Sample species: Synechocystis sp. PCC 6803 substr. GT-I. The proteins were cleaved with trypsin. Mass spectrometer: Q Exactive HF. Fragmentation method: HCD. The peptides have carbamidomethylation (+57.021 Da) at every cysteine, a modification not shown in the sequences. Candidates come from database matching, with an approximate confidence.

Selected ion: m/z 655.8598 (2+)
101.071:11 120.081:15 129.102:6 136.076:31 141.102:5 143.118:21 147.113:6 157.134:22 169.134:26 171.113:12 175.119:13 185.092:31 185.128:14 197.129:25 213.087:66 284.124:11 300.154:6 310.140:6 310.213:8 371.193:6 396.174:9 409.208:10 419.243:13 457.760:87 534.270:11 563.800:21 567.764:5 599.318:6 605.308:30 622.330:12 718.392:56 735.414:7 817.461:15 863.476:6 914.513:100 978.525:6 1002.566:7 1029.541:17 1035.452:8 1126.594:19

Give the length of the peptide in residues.
Residues: 12.

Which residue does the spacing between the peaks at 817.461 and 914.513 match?
The observed gap, 97.052, agrees with the residue mass of proline (P), 97.053.

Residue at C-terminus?
Arginine [R].

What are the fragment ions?
- y1 +R, 175.12
- y3 +ML, 419.24
- y4 +D, 534.27
- y5 +A, 605.31
- y6 +L, 718.39
- y7 +V, 817.46
- y8 +P, 914.51
- y8²⁺, 457.76
- y9 +D, 1029.54
- y10 +P, 1126.59
- y10²⁺, 563.80
- y11²⁺ +A, 599.32
- b2 +LA, 185.13
- a2, 157.13
- int PV-CO, 169.13
- int PD-CO, 185.09
- int PV, 197.13
- int PD, 213.09
- int APD, 284.12
- int LAD, 300.15
- int PDP, 310.14
- int PVL, 310.21
- int PDPV, 409.21

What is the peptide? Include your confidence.
LAPDPVLADMLR - very high

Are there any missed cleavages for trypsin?
Count: 0.

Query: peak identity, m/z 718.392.
It is y6 at m/z 718.392: the last 6 residues (LADMLR), charge 1+.

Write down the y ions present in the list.
y1, y3, y4, y5, y6, y7, y8, y9, y10 and y11.

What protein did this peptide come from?
Urease accessory protein UreE (ureE, P73462), residues 108 to 119.